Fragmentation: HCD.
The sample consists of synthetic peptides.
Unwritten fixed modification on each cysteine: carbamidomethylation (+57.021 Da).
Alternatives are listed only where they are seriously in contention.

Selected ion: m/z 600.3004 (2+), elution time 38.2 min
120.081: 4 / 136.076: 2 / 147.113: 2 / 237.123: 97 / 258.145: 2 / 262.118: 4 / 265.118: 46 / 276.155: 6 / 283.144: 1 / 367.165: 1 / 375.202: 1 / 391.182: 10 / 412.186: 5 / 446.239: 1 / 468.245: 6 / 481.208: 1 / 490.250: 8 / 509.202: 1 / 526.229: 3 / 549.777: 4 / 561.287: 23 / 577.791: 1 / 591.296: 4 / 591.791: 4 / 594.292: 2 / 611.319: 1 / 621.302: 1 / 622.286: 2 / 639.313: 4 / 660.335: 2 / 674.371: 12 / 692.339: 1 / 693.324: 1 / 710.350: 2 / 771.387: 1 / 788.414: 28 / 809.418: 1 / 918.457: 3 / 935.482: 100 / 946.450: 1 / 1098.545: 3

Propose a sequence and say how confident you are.
#1 TYFNLAVDEK: 99%

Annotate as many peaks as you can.
147.113: y(1)+, 276.155: y(2)+, 391.182: y(3)+, 490.250: y(4)+, 561.287: y(5)+, 674.371: y(6)+, 788.414: y(7)+, 935.482: y(8)+, 468.245: y(8)++, 1098.545: y(9)+, 549.777: y(9)++, 265.118: b(2)+, 412.186: b(3)+, 526.229: b(4)+, 639.313: b(5)+, 710.350: b(6)+, 809.418: b(7)+, 258.145: y(2)-H2O+, 771.387: y(7)-NH3+, 918.457: y(8)-NH3+, 509.202: b(4)-NH3+, 621.302: b(5)-H2O+, 622.286: b(5)-NH3+, 692.339: b(6)-H2O+, 693.324: b(6)-NH3+, 237.123: a(2)+, 611.319: a(5)+, 591.296: precursor-H2O++, 591.791: precursor-NH3++, 262.118: int FN, 375.202: int FNL, 446.239: int FNLA, 120.081: immonium F, 136.076: immonium Y

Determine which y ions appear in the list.
y1, y2, y3, y4, y5, y6, y7, y8 and y9.

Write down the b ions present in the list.
b2, b3, b4, b5, b6 and b7.

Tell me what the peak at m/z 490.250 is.
The peak at m/z 490.250 is assigned to y(4)+, which represents the last 4 residues (VDEK), charge 1+.